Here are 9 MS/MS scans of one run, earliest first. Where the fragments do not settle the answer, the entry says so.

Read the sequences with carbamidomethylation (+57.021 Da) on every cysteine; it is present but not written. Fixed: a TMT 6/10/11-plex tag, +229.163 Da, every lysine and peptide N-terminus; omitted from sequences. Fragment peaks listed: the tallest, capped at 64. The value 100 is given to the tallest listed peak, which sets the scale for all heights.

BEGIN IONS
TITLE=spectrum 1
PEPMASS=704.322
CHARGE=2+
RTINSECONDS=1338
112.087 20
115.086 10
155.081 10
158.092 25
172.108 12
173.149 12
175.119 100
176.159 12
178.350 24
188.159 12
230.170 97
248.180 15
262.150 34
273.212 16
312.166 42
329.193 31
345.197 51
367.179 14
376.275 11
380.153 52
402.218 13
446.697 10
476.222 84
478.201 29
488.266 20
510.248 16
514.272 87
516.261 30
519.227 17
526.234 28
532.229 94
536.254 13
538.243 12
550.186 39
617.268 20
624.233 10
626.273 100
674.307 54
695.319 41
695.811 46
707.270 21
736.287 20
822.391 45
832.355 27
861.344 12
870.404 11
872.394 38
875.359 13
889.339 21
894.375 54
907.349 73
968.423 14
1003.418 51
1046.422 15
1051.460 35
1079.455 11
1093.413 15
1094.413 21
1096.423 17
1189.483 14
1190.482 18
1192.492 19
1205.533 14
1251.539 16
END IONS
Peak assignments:
* 175.119 = y1 +R
* 329.193 = y3 +PG
* 514.272 = y5 +GQ
* 446.697 = y9(2+)
* 532.229 = y11(2+) +GN
* 345.197 = b1 +D
* 402.218 = b2 +G
* 516.261 = b3 +N
* 894.375 = b7
* 1079.455 = b9 +GQ
* 158.092 = y1-NH3
* 312.166 = y3-NH3
* 875.359 = y9-NH3
* 1046.422 = y11-NH3
* 488.266 = a3
* 1051.460 = a9
* 695.319 = prec-H2O(2+)
* 695.811 = prec-NH3(2+)
* 112.087 = imm(R-NH3)
* 230.170 = whole tag
Candidate: DGNPGSDGQPGR, carrying a sodium ion in place of a proton (+21.982 Da) at an undetermined site
ID confidence: fairly high
Other possibilities: none found

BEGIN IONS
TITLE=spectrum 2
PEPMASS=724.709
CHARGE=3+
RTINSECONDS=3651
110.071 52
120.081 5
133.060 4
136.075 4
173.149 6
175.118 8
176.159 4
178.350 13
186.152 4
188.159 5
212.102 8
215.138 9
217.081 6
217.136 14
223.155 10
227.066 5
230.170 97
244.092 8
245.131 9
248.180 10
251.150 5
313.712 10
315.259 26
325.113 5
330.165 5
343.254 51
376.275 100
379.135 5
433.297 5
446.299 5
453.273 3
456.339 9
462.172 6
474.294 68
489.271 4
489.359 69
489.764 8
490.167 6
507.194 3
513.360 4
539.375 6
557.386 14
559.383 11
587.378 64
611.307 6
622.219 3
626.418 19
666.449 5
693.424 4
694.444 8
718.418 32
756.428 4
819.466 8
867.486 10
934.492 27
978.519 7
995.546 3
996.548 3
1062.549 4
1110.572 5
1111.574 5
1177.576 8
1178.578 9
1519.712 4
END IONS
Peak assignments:
* 376.275 = y1 +K
* 489.359 = y2 +I
* 626.418 = y3 +H
* 313.712 = y3(2+)
* 867.486 = y6 +D(-18.01)GS
* 995.546 = y7 +Q
* 1110.572 = y8 +D
* 343.254 = b1 +I
* 474.294 = b2 +M
* 587.378 = b3 +I
* 718.418 = b4 +M
* 819.466 = b5 +T
* 934.492 = b6 +D
* 1062.549 = b7 +Q
* 1177.576 = b8 +D
* 978.519 = y7-NH3
* 489.271 = y7-H2O(2+)
* 489.764 = y7-NH3(2+)
* 611.307 = y9-NH3(2+)
* 315.259 = a1
* 446.299 = a2
* 559.383 = a3
* 217.081 = TD internal
* 217.136 = MI-CO internal
* 223.155 = HI-CO internal
* 244.092 = DQ internal
* 245.131 = MI internal
* 251.150 = HI internal
* 379.135 = D(-18.01)GSH internal
* 110.071 = imm(H)
* 230.170 = whole tag
* 996.548 = y7+i
* 1111.574 = y8+i
* 1178.578 = b8+i
Candidate: IMIMTDQDQD(-18.01)GSHIK
ID confidence: medium
Other possibilities: IMIMTDQDQDGS(-18.01)HIK (very low)
Localization is not certain.

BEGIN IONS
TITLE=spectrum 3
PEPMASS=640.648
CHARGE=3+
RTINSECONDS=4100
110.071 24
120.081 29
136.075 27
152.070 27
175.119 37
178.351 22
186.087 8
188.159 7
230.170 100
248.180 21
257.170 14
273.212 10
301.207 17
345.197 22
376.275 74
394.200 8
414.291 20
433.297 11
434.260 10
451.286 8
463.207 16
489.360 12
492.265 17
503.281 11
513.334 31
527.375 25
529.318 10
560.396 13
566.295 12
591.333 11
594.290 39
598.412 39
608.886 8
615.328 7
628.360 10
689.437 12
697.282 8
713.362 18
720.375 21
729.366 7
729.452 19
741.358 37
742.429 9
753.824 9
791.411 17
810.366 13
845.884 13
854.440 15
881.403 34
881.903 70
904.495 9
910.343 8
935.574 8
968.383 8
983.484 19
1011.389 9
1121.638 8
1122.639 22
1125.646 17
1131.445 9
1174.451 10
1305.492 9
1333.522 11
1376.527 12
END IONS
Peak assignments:
* 175.119 = y1 +R
* 463.207 = y3 +QC
* 697.282 = y11(2+)
* 753.824 = y12(2+) +L
* 810.366 = y13(2+) +L
* 301.207 = b1 +A
* 414.291 = b2 +L
* 527.375 = b3 +L
* 598.412 = b4 +A
* 729.452 = b5 +M
* 910.343 = y7-NH3
* 1011.389 = y8-NH3
* 1174.451 = y9-NH3
* 1305.492 = y10-NH3
* 1376.527 = y11-NH3
* 273.212 = a1
* 136.075 = imm(Y)
* 230.170 = whole tag
Candidate: ALLAMYTNQAEQCR with a sodium ion in place of a proton (+21.982 Da) (unlocalised)
ID confidence: fairly high
Other possibilities: none found

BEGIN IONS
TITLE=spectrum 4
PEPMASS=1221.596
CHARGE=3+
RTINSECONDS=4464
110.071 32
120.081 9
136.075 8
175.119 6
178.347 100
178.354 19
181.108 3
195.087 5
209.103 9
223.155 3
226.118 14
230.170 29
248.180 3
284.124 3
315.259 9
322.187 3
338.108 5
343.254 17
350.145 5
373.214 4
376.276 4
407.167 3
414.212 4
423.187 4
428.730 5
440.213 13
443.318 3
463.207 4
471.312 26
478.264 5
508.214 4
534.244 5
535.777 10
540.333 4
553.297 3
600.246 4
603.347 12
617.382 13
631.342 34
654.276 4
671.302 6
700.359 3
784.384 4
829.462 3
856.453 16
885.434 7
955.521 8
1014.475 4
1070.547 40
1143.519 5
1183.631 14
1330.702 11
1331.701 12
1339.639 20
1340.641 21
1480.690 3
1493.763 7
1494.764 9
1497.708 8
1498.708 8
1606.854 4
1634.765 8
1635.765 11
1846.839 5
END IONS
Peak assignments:
* 175.119 = y1 +R
* 463.207 = y3 +CQ
* 534.244 = y4 +A
* 671.302 = y5 +H
* 784.384 = y6 +L
* 885.434 = y7 +T
* 1014.475 = y8 +E
* 1143.519 = y9 +E
* 1339.639 = y11 +PV
* 1497.708 = y13 +GT
* 1634.765 = y14 +H
* 1846.839 = y16 +PD
* 343.254 = b1 +L
* 471.312 = b2 +Q
* 631.342 = b3 +C
* 856.453 = b5 +PQ
* 955.521 = b6 +V
* 1070.547 = b7 +D
* 1183.631 = b8 +L
* 1330.702 = b9 +F
* 1493.763 = b10 +Y
* 1606.854 = b11 +L
* 654.276 = y5-NH3
* 1480.690 = y13-NH3
* 315.259 = a1
* 443.318 = a2
* 603.347 = a3
* 181.108 = HA-CO internal
* 195.087 = HG internal
* 209.103 = HA internal
* 226.118 = PQ internal
* 284.124 = APD internal
* 322.187 = LHA internal
* 350.145 = PDH internal
* 407.167 = PDHG internal
* 414.212 = YLH internal
* 440.213 = PQVD internal
* 508.214 = PDHGT internal
* 553.297 = PQVDL internal
* 110.071 = imm(H)
* 120.081 = imm(F)
* 136.075 = imm(Y)
* 230.170 = whole tag
* 1331.701 = b9+i
* 1340.641 = y11+i
* 1494.764 = b10+i
* 1498.708 = y13+i
* 1635.765 = y14+i
Candidate: LQCPQVDLFYLHAPDHGTPVEETLHACQR as its M+2 isotope
ID confidence: high
Other possibilities: none found
Mods: only the fixed ones
Stretches of unproven order: P4-Q5, H12-A13, P14-D15, G17-T18, P19-V20, C27-Q28

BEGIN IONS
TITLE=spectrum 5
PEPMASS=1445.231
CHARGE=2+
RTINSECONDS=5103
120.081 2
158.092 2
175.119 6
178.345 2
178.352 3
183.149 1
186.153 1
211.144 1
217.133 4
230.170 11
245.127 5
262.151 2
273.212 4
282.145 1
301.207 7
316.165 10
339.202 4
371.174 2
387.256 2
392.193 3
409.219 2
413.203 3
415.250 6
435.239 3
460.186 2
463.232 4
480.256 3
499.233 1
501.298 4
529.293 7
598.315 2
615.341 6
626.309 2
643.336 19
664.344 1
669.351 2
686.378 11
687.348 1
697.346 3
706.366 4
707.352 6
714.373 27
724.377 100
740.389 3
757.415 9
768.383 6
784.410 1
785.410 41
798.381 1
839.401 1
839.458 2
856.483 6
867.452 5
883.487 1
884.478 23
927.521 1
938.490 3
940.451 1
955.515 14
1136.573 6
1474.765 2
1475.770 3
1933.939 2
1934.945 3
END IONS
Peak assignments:
* 175.119 = y1 +R
* 262.151 = y2 +S
* 409.219 = y3 +F
* 480.256 = y4 +A
* 724.377 = y6 +PF
* 839.401 = y7 +D
* 940.451 = y8 +T
* 1136.573 = y10 +PV
* 1474.765 = y13 +PLQ
* 1933.939 = y17
* 301.207 = b1 +A
* 415.250 = b2 +N
* 529.293 = b3 +N
* 643.336 = b4 +N
* 714.373 = b5 +A
* 785.410 = b6 +A
* 884.478 = b7 +V
* 955.515 = b8 +A
* 158.092 = y1-NH3
* 245.127 = y2-NH3
* 392.193 = y3-NH3
* 463.232 = y4-NH3
* 706.366 = y6-H2O
* 707.352 = y6-NH3
* 626.309 = b4-NH3
* 697.346 = b5-NH3
* 768.383 = b6-NH3
* 867.452 = b7-NH3
* 938.490 = b8-NH3
* 273.212 = a1
* 387.256 = a2
* 501.298 = a3
* 615.341 = a4
* 686.378 = a5
* 757.415 = a6
* 856.483 = a7
* 927.521 = a8
* 183.149 = PL-CO internal
* 211.144 = PL internal
* 316.165 = PFA internal
* 339.202 = PLQ internal
* 371.174 = CPL internal
* 413.203 = PVTD internal
* 460.186 = PTTC internal
* 499.233 = CPLQ internal
* 120.081 = imm(F)
* 230.170 = whole tag
* 1475.770 = y13+i
* 1934.945 = y17+i
Candidate: ANNNAAVAPTTCPLQPVTDPFAFSR as its M+1 isotope
ID confidence: high
Other possibilities: none found
Mods: only the fixed ones
Stretches of unproven order: P9-C12, P13-Q15, P16-V17, P20-F21

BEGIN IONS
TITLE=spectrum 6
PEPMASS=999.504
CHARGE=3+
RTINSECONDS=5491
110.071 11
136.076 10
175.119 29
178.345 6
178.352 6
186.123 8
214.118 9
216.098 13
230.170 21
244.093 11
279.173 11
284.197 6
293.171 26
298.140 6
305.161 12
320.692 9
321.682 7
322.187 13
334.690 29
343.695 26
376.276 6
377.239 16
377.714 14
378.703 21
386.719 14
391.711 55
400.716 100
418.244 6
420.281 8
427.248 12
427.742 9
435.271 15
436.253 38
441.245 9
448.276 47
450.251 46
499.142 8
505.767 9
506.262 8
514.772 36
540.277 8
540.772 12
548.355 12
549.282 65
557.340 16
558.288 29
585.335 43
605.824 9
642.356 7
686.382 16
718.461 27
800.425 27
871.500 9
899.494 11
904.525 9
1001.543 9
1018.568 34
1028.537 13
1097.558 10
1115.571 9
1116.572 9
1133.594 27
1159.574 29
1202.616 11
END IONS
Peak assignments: none
Candidate: unknown

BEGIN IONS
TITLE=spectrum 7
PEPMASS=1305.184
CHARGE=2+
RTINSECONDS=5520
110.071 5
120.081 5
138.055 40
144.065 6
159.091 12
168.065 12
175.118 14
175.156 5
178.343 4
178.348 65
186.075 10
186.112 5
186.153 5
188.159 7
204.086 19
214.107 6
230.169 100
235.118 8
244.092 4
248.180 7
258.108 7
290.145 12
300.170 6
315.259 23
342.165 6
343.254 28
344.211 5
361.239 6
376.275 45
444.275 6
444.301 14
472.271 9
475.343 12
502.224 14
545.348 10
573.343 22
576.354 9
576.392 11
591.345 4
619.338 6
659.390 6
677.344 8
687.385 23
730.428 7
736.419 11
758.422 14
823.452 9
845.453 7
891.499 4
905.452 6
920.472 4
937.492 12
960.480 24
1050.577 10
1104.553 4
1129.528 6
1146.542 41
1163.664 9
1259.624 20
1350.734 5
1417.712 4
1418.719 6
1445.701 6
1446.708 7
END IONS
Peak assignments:
* 376.275 = y1 +K
* 475.343 = y2 +V
* 576.392 = y3 +T
* 736.419 = y4 +C
* 823.452 = y5 +S
* 937.492 = y6 +N
* 1050.577 = y7 +L
* 1163.664 = y8 +L
* 343.254 = b1 +I
* 444.301 = b2 +T
* 573.343 = b3 +E
* 687.385 = b4 +N
* 758.422 = b5 +A
* 845.453 = b6 +S
* 960.480 = b7 +D
* 1146.542 = b9 +AD
* 1259.624 = b10 +L
* 1445.701 = b11 +W
* 920.472 = y6-NH3
* 315.259 = a1
* 545.348 = a3
* 659.390 = a4
* 730.428 = a5
* 1417.712 = a11
* 244.092 = EN internal
* 300.170 = LW internal
* 159.091 = imm(W)
* 230.169 = whole tag
* 1418.719 = a11+i
* 1446.708 = b11+i
Candidate: ITENASDADLWLLNSCTVK as its M+1 isotope
ID confidence: high
Other possibilities: none found
Mods: only the fixed ones
Stretches of unproven order: A8-D9

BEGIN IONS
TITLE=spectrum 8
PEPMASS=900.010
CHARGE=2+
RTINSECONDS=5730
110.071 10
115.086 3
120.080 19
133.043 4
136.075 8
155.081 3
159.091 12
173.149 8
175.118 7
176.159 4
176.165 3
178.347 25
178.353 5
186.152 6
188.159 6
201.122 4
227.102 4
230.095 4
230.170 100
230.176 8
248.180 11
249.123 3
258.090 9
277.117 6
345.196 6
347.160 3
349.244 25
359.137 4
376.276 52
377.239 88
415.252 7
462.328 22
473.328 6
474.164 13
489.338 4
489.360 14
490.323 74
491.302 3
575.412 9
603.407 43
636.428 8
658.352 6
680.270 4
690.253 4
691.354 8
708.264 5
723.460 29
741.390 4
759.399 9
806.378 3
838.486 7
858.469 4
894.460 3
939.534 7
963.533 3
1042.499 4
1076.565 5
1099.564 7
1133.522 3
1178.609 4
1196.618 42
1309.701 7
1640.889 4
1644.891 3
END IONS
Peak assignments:
* 376.276 = y1 +K
* 489.360 = y2 +I
* 636.428 = y3 +F
* 723.460 = y4 +S
* 838.486 = y5 +D
* 939.534 = y6 +T
* 1099.564 = y7 +C
* 1196.618 = y8 +P
* 1309.701 = y9 +L
* 377.239 = b1 +F
* 490.323 = b2 +I
* 603.407 = b3 +L
* 1076.565 = b7
* 1178.609 = y8-H2O
* 349.244 = a1
* 462.328 = a2
* 575.412 = a3
* 230.095 = PC-CO internal
* 258.090 = PC internal
* 359.137 = PCT internal
* 474.164 = PCTD internal
* 708.264 = PCTDSF internal
* 120.080 = imm(F)
* 133.043 = imm(C(cam))
* 230.170 = whole tag
Candidate: FILPCTDSFIK
ID confidence: high
Other possibilities: none found
Mods: only the fixed ones
Stretches of unproven order: none

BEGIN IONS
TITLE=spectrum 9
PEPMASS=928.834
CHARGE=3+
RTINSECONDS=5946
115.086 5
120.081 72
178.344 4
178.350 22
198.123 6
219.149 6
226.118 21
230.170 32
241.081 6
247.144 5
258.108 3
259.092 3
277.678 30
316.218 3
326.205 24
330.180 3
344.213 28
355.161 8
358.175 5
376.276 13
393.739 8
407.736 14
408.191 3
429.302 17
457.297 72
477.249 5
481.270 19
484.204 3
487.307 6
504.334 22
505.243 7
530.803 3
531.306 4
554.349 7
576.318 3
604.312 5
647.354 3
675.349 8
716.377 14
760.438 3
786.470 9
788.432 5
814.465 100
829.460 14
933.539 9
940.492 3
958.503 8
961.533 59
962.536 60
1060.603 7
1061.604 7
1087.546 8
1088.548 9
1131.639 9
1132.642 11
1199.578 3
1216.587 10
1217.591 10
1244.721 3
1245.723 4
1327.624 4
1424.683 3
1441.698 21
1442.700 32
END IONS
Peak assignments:
* 376.276 = y1 +K
* 504.334 = y2 +Q
* 716.377 = y4 +D(-18.01)D
* 829.460 = y5 +L
* 958.503 = y6 +E
* 1087.546 = y7 +E
* 1216.587 = y8 +E
* 1441.698 = y10 +PQ
* 344.213 = b1 +N
* 457.297 = b2 +I
* 554.349 = b3 +P
* 814.465 = b5 +PY
* 961.533 = b6 +F
* 1060.603 = b7 +V
* 1131.639 = b8 +A
* 1244.721 = b9 +L
* 487.307 = y2-NH3
* 940.492 = y6-H2O
* 1327.624 = y9-NH3
* 1424.683 = y10-NH3
* 316.218 = a1
* 429.302 = a2
* 786.470 = a5
* 933.539 = a6
* 198.123 = PQ-CO internal
* 219.149 = FV-CO internal
* 226.118 = PQ internal
* 241.081 = EE-H2O internal
* 247.144 = FV internal
* 258.108 = QE internal
* 259.092 = EE internal
* 355.161 = PQE internal
* 358.175 = PPY internal
* 408.191 = PYF internal
* 484.204 = PQEE internal
* 505.243 = PPYF internal
* 604.312 = PPYFV internal
* 675.349 = PPYFVA internal
* 120.081 = imm(F)
* 230.170 = whole tag
* 962.536 = b6+i
* 1061.604 = b7+i
* 1088.548 = y7+i
* 1132.642 = b8+i
* 1217.591 = y8+i
* 1245.723 = b9+i
* 1442.700 = y10+i
Candidate: NIPPYFVALVPQEEELD(-18.01)DQK
ID confidence: low
Other possibilities: NIPPYFVALVPQEEELDD(-18.01)QK (low)
Localization is not certain.

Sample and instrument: Organisms in this study: Homo sapiens and Mus musculus. Sample details: material: patient-derived xenograft tumor; clinical group: ER-positive breast cancer; fraction: 04. Protease: trypsin. Fragment spectra were generated by HCD and measured on LTQ Orbitrap.